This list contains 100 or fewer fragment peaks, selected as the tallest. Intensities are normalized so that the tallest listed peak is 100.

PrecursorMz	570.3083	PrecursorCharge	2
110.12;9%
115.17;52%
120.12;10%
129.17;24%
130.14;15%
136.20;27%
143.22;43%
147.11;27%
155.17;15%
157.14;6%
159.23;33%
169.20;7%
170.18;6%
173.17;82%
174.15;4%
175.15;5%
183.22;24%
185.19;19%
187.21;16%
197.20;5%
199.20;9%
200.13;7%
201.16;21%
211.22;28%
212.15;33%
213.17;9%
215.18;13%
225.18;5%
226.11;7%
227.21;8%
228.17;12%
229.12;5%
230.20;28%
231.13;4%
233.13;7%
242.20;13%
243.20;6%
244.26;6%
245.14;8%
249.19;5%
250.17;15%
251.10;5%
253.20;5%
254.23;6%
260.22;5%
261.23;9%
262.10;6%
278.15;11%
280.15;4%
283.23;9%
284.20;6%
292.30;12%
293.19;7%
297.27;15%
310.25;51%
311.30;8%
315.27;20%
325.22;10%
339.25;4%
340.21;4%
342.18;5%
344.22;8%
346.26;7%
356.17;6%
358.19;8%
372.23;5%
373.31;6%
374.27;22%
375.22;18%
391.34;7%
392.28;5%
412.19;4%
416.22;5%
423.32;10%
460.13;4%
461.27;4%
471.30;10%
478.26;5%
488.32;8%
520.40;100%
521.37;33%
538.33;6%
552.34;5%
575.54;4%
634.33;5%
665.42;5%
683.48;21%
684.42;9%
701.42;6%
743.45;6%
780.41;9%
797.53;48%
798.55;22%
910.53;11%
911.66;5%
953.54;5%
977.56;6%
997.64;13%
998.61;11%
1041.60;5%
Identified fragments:
y1	147.11
y2	310.25
y3	423.32
y4	520.40
y5	683.48
y6	797.53
y7	910.53
y8	997.64
b2	143.22
b3	230.20
y1-H2O	129.17
y2-H2O	292.30
y5-H2O	665.42
b3-H2O	212.15
b4-H2O	325.22
a2	115.17
a4	315.27
Imm-Y	136.20
y4 13C	521.37
y5 13C	684.42
y6 13C	798.55
y7 13C	911.66
Suggested sequence: AASINYPLYK (0.99)
Chemical formula: C54H82N12O15
Monoisotopic mass: 1138.6023 Da
Share of listed intensity explained: 45%
From protein: CAAX prenyl protease (551466, A0A7M7RAH5)
Position in protein: 235-244
Protein's organism: Apis mellifera
Measured neutral mass: 1138.602 Da

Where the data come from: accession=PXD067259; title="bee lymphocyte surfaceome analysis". Sample origin: Apis mellifera. Recorded for this sample: material: hemocytes; extract: cell-surface tryptic shaving peptides. Digestion: trypsin. Spectra from Orbitrap Exploris 240, fragmentation method HCD. MS2 resolution: low (0.5 m/z tolerance).